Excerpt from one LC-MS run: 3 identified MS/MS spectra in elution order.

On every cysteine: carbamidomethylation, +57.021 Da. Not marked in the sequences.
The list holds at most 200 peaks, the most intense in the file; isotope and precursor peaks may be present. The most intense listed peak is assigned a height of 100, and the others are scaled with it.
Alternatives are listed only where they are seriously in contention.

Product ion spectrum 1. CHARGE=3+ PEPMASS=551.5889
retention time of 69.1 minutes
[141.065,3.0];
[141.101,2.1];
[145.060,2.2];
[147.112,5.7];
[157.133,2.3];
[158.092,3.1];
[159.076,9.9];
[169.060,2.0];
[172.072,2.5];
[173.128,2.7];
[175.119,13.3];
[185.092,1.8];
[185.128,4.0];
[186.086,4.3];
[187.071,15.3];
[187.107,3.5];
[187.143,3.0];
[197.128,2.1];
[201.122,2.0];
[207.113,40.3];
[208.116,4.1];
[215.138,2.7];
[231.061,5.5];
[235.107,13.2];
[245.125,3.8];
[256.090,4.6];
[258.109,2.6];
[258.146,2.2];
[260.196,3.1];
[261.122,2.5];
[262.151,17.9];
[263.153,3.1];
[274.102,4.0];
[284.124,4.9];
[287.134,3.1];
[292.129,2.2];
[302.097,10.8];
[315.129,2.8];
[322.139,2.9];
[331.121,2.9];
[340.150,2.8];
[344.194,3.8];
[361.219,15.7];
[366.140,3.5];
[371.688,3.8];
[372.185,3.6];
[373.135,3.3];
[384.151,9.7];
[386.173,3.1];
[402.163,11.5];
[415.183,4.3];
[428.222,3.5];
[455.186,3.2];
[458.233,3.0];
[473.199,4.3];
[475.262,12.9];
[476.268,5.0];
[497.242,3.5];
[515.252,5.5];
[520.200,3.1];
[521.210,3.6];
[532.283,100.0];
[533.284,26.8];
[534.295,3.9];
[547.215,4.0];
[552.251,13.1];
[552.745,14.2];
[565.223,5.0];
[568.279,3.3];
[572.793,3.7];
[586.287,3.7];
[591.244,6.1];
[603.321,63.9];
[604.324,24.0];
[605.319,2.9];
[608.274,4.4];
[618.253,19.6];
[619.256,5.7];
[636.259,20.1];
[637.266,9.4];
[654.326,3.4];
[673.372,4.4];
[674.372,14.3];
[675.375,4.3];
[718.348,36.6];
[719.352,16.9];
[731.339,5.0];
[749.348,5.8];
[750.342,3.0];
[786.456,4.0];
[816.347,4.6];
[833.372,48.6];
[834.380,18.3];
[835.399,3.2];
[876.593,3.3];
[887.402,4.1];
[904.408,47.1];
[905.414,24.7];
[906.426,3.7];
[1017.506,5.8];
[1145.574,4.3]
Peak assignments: y(1) +R = 175.119; y(2) +S = 262.151; y(3) +V = 361.219; y(4) +N = 475.262; y(5) +G = 532.283; y(6) +A = 603.321; y(7) +D = 718.348; y(8) +D = 833.372; y(9) +A = 904.408; b(2) +AY = 235.107; b(3) +S = 322.139; b(6) +GEG = 565.223; b(7) +A = 636.259; b(8) +I = 749.348; y(1)-17 = 158.092; y(2)-17 = 245.125; y(3)-17 = 344.194; y(4)-17 = 458.233; y(5)-17 = 515.252; y(6)-17 = 586.287; y(8)-17 = 816.347; b(6)-18 = 547.215; b(7)-18 = 618.253; b(8)-18 = 731.339; a(2) = 207.113; int SG = 145.060; int AI-28 = 157.133; int GE-28 = 159.076; int GE-18 = 169.060; int GN = 172.072; int AI = 185.128; int GE = 187.071; int VS = 187.107; int DD = 231.061; int SGE-18 = 256.090; int EGA = 258.109; int SGE = 274.102; int ADD = 302.097; int GEGA = 315.129; int SGEG = 331.121; int ADDA = 373.135; int IADD = 415.183; a(2) 13C = 208.116; y(2) 13C = 263.153; y(4) 13C = 476.268; y(5) 13C = 533.284; y(6) 13C = 604.324; b(7)-18 13C = 619.256; b(7) 13C = 637.266; y(7) 13C = 719.352; y(8) 13C = 834.380; y(9) 13C = 905.414
Suggested sequence: AYSGEGAIADDAGNVSR
Assignment confidence: confident, 99%
Backbone bonds with an ion: 13 of 16
Source protein: Long-chain fatty acid transport protein (fadL, Q8XCN6)

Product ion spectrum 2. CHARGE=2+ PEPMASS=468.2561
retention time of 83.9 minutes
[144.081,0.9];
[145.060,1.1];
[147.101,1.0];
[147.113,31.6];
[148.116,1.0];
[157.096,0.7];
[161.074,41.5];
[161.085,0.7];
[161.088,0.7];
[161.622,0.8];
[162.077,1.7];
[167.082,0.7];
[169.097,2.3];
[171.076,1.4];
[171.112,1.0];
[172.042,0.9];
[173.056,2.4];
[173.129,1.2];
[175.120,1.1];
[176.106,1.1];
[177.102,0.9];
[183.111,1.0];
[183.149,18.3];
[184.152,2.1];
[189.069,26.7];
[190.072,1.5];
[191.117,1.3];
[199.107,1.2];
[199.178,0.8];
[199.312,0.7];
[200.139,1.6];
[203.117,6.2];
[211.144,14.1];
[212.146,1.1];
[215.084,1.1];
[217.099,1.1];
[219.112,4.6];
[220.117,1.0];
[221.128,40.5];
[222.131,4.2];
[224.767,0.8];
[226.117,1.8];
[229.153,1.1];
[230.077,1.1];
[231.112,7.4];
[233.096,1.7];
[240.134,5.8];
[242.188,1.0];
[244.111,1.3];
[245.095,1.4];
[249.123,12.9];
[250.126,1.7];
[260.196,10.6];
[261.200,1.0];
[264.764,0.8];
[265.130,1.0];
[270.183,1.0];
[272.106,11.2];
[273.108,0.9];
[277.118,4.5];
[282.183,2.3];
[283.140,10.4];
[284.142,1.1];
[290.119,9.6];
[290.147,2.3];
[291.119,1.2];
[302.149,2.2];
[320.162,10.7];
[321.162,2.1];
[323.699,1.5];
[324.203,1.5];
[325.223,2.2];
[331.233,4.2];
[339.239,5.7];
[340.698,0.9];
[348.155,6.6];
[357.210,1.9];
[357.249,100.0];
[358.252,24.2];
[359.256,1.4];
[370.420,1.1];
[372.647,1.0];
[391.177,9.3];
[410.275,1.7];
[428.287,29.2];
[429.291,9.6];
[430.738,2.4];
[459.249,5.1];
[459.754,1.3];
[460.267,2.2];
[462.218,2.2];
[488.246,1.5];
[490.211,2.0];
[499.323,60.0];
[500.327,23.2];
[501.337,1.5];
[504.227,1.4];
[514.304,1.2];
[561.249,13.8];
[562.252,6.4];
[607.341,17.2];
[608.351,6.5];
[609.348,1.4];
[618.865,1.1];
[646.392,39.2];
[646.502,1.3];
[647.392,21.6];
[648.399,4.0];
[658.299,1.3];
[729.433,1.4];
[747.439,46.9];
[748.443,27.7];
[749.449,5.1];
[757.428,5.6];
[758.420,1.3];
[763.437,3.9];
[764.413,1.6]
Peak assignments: y(1) +K = 147.113; y(2) +I = 260.196; y(3) +P = 357.249; y(4) +A = 428.287; y(5) +A = 499.323; y(6) +F = 646.392; y(6)^2 = 323.699; y(7) +T = 747.439; b(2) +GM = 189.069; b(3) +T = 290.119; y(2)-18 = 242.188; y(3)-18 = 339.239; y(4)-18 = 410.275; y(7)-18 = 729.433; y(8)-18^2 = 430.738; b(3)-18 = 272.106; b(5)-18 = 490.211; b(6)-18 = 561.249; b(7)-18 = 658.299; a(2) = 161.074; prec-18^2 = 459.249; int AP = 169.097; int PI-28 = 183.149; int FA-28 = 191.117; int PI = 211.144; int MT-18 = 215.084; int FA = 219.112; int TF-28 = 221.128; int TF-18 = 231.112; int MT = 233.096; int AAP = 240.134; int TF = 249.123; int API = 282.183; int FAA = 290.147; int TFA-18 = 302.149; int TFA = 320.162; y(1) 13C = 148.116; int PI-28 13C = 184.152; b(2) 13C = 190.072; int PI 13C = 212.146; int FA 13C = 220.117; int TF-28 13C = 222.131; int TF 13C = 250.126; y(2) 13C = 261.200; b(3)-18 13C = 273.108; b(3) 13C = 291.119; int TFA 13C = 321.162; y(3) 13C = 358.252; y(3) 13C2 = 359.256; y(4) 13C = 429.291; prec-18^2 13C = 459.754; y(5) 13C = 500.327; b(6)-18 13C = 562.252; y(6) 13C = 647.392; y(6) 13C2 = 648.399; y(7) 13C = 748.443; y(7) 13C2 = 749.449
Suggested sequence: GMTFAAPIK
Assignment confidence: confident, 99%
Backbone bonds with an ion: 7 of 8
Source protein: DNA-directed RNA polymerase subunit beta (rpoB, Q6MJ09)
Further peaks fit a co-eluting peptide: GDGVFEAIK (2+, m/z 468.25): b(2) = 173.056; b(3) = 230.077; y(3) = 331.233; y(5) = 607.341; y(7) = 763.437

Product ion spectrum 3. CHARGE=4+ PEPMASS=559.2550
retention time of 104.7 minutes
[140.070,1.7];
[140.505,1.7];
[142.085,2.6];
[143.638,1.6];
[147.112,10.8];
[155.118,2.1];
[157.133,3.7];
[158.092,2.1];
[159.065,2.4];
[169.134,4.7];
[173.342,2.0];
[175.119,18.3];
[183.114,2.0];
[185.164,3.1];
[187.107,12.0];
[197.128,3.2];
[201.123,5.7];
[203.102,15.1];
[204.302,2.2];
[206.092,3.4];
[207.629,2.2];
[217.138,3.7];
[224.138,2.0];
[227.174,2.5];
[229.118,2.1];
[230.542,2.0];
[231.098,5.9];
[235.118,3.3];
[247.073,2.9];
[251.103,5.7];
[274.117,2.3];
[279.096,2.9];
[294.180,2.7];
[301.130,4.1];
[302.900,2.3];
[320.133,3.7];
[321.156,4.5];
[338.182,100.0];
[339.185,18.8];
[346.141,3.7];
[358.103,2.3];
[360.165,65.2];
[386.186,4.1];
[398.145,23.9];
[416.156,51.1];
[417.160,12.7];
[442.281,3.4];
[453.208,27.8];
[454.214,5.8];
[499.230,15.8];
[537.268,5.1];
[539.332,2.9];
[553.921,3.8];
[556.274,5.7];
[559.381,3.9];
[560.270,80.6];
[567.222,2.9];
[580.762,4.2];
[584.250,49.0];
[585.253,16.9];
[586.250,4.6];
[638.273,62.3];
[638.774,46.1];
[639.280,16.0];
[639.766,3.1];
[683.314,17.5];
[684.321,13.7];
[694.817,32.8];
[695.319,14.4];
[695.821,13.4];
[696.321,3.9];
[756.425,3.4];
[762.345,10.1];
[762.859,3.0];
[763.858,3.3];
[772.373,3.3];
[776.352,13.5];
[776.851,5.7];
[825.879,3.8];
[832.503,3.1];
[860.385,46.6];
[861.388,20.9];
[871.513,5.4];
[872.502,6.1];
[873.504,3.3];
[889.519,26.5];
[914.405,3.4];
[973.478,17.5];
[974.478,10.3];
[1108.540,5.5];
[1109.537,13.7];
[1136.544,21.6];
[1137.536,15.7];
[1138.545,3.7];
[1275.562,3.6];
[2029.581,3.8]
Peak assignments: y(1) +R = 175.119; y(2) +Y = 338.182; y(3) +D = 453.208; y(4) +M = 584.250; y(5) +V = 683.314; b(2) +DY = 279.096; b(3) +H = 416.156; b(10)^2 = 580.762; b(11)^2 +D = 638.273; b(12)^2 +I = 694.817; b(13)^2 +Y = 776.352; b(14)^2 +V = 825.879; y(1)-17 = 158.092; y(2)-17 = 321.156; y(4)-17 = 567.222; b(3)-18 = 398.145; a(2) = 251.103; int DI-28 = 201.123; int DI = 229.118; int HP = 235.118; int MD = 247.073; int YH = 301.130; int VMD = 346.141; int YHPT = 499.230; y(2) 13C = 339.185; b(3) 13C = 417.160; y(3) 13C = 454.214; y(4) 13C = 585.253; b(11)^2 13C = 638.774; b(11)^2 13C2 = 639.280; y(5) 13C = 684.321; b(12)^2 13C = 695.319; b(12)^2 13C2 = 695.821; b(12)^2 13C3 = 696.321; b(13)^2 13C = 776.851
Suggested sequence: DYHPTAFGRDDIYVMDYR
Assignment confidence: confident, 99%
Backbone bonds with an ion: 10 of 17
Source protein: Peptide ABC transporter permease (B9G79_16555, A0A1Z3NC73)

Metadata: Digestion enzyme: trypsin. Precursor fragmentation: HCD.